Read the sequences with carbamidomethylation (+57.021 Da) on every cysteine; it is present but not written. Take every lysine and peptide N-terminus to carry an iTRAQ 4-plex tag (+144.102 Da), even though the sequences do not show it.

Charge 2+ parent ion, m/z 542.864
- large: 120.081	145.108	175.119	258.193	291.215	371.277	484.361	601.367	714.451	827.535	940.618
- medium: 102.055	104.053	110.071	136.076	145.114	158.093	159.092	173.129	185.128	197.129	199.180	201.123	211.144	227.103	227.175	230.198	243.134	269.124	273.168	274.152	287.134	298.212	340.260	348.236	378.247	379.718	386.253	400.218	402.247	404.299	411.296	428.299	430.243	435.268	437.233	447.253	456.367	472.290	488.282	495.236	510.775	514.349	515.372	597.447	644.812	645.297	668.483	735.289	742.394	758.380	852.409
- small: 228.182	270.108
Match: LLILALER (confidence 98%)
Modified residues: only the fixed ones
Molecular formula: C48[13C]3H93N12[15N]O12
Bonds covered: 6 of 7
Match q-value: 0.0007
Residues whose order the peaks leave open: L6-E7
Annotation: 175.119 y1+ | 488.282 y4+ | 601.367 y5+ | 714.451 y6+ | 827.535 y7+ | 258.193 b1+ | 371.277 b2+ | 484.361 b3+ | 597.447 b4+ | 668.483 b5+ | 158.093 y1-NH3+ | 287.134 y2-NH3+ | 400.218 y3-NH3+ | 230.198 a1+ | 456.367 a3+ | 185.128 internal LA | 199.180 internal LI-CO | 227.175 internal LI | 243.134 internal LE | 298.212 internal ILA | 340.260 internal LIL | 411.296 internal LILA | 102.055 imm E | 145.108 cleaved tag

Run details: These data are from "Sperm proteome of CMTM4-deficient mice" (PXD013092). The sample under study is from Mus musculus. Experimental condition: material: sperm; itraq mix: Cmtm4 knockout and wild type. Digestion enzyme: trypsin. Instrument | Q Exactive.